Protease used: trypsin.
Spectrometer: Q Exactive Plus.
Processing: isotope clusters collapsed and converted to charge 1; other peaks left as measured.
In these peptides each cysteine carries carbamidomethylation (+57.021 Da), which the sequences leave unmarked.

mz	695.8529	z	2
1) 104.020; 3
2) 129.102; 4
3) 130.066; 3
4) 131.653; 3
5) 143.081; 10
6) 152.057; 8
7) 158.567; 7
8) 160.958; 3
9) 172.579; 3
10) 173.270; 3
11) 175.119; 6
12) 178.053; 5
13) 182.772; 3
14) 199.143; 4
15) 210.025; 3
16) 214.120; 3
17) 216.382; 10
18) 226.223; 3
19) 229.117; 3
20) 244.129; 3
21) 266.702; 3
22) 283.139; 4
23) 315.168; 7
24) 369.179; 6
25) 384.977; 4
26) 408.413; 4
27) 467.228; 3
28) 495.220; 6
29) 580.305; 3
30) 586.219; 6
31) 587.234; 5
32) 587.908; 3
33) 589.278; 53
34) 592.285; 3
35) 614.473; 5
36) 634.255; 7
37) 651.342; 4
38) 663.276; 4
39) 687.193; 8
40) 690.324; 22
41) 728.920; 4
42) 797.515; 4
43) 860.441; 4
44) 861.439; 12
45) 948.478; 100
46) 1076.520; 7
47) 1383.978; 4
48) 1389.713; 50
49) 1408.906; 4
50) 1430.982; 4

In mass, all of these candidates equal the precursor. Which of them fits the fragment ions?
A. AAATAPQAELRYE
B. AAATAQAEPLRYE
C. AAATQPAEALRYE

C; AAATQPAEALRYE. The counts of b and y ions that match are 6 for A, 6 for B and 8 for C.

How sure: 0.99
Identified fragments: 143.081 is b2, 214.120 is b3, 244.129 is internal AAT, 315.168 is b4, 369.179 is internal PAEA, 467.228 is y3, 580.305 is y4, 651.342 is y5, 948.478 is y8, 1076.520 is y9